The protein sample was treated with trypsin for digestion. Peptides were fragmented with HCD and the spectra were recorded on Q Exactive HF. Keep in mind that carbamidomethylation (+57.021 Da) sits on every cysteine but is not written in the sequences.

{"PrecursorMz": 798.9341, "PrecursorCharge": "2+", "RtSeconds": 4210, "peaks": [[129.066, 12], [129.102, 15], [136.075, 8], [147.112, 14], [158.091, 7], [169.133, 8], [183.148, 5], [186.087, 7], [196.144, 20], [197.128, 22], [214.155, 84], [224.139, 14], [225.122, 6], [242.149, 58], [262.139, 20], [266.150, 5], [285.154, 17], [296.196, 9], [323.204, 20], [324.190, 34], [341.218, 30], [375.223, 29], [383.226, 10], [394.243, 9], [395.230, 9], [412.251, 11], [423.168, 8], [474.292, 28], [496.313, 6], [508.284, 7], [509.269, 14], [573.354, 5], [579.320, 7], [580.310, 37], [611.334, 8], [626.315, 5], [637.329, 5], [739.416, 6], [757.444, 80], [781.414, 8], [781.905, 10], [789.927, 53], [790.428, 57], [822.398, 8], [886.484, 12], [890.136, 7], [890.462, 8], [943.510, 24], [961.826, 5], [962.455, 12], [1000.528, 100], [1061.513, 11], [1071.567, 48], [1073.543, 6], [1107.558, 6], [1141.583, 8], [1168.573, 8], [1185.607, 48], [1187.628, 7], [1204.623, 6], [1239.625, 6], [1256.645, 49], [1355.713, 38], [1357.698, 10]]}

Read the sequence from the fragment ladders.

The 2+ precursor ion, m/z 798.9341, has neutral mass 1595.854 Da.

y ladder from the C-terminus, baseline water + proton = 19.018:
y1 147.112: +128.094 = K
y2 262.139: +115.027 = D
y3 375.223: +113.084 = L/I
y4 474.292: +99.069 = V
y5 573.354: +99.062 = V
y7 757.444: +184.090 = possibly P + S (order not shown)
y8 886.484: +129.040 = E
y9 943.510: +57.026 = G
y10 1000.528: +57.018 = G
y11 1071.567: +71.039 = A
y12 1185.607: +114.040 = N
y13 1256.645: +71.038 = A
y14 1355.713: +99.068 = V
From the final y ion to the whole peptide (MH+): 241.15 = possibly L/I + Q (order not shown)

b series (read from the N-terminus; start 1.007, a proton):
b2 242.149: +241.142 = possibly L/I + Q (order not shown)
b3 341.218: +99.069 = V
b4 412.251: +71.033 = A

Partial sequence: <gap 241.142>VANAGGE<gap 184.090>VVLDK. Leu and Ile weigh the same, so both are written L.

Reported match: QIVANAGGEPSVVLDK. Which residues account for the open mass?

QI accounts for the 241.142 gap (calc. 241.143).
PS accounts for the 184.090 gap (calc. 184.085).
Peptide mass: 1595.852 Da (calculated).

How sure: confident, 99%
Assigned peaks: 147.11 y1, 262.14 y2, 375.22 y3, 474.29 y4, 573.35 y5, 757.44 y7, 886.48 y8, 943.51 y9, 1000.53 y10, 1071.57 y11, 1185.61 y12, 1256.65 y13, 1355.71 y14, 242.15 b2, 341.22 b3, 412.25 b4, 129.10 y1-H2O, 1168.57 y12-NH3, 1239.63 y13-NH3, 224.14 b2-H2O, 225.12 b2-NH3, 323.20 b3-H2O, 324.19 b3-NH3, 394.24 b4-H2O, 395.23 b4-NH3, 508.28 b5-H2O, 509.27 b5-NH3, 579.32 b6-H2O, 580.31 b6-NH3, 637.33 b7-NH3, 1204.62 b13-H2O, 214.16 a2, 789.93 precursor-H2O^2, 129.07 internal-AG, 158.09 internal-AN-CO, 186.09 internal-AN, 285.15 internal-VAN, 383.23 internal-PSVV, 496.31 internal-PSVVL, 611.33 internal-PSVVLD, 790.43 precursor-H2O^2 M+1